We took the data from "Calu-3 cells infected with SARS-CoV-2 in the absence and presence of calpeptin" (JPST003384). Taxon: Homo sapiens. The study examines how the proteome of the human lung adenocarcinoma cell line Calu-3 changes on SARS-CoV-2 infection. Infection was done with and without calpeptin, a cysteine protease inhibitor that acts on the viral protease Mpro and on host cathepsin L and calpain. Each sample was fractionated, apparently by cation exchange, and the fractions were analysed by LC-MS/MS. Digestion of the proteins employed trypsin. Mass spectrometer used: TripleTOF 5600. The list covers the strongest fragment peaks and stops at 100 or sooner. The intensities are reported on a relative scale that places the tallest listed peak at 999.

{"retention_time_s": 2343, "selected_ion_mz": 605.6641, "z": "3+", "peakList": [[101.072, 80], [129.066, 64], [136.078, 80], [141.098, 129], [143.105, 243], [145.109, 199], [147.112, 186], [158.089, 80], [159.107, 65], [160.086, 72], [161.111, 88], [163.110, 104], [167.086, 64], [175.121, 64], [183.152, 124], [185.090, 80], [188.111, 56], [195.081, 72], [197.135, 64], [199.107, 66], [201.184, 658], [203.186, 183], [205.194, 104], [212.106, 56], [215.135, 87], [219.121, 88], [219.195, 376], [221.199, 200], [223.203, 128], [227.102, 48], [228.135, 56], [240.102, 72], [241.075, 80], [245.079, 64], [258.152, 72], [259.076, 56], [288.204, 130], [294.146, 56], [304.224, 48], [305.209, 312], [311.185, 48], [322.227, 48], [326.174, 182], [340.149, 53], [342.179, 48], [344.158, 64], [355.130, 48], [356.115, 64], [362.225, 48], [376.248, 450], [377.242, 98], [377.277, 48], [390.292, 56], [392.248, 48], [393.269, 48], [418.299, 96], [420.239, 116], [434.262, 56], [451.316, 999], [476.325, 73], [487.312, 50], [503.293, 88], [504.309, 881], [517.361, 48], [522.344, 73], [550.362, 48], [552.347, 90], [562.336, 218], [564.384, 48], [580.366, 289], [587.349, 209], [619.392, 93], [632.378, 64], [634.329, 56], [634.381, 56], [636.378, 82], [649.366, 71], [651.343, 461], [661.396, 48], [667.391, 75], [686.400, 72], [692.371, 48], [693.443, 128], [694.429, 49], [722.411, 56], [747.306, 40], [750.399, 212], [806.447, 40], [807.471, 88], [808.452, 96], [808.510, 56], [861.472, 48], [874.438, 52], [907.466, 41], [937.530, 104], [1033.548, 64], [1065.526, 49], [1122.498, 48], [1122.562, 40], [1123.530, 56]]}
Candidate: [iTRAQ8plex]-AQM[Oxidation]VQEDLEK[iTRAQ8plex] 99%
Modified residues: an iTRAQ 8-plex tag on the N-terminus, oxidation on M3 and an iTRAQ 8-plex tag on K10
Monoisotopic mass: 1813.9705 Da
Bonds covered: 8 of 9
Species: Homo sapiens
Precursor neutral mass: 1813.970 Da
Interpreted peaks: 376.248 is b1+; 451.316 is y1+; 504.309 is b2+; 580.366 is y2+; 634.329 is b3-NH3+; 651.343 is b3+; 693.443 is y3+; 750.399 is b4+; 937.530 is y5+; 1122.562 is b7+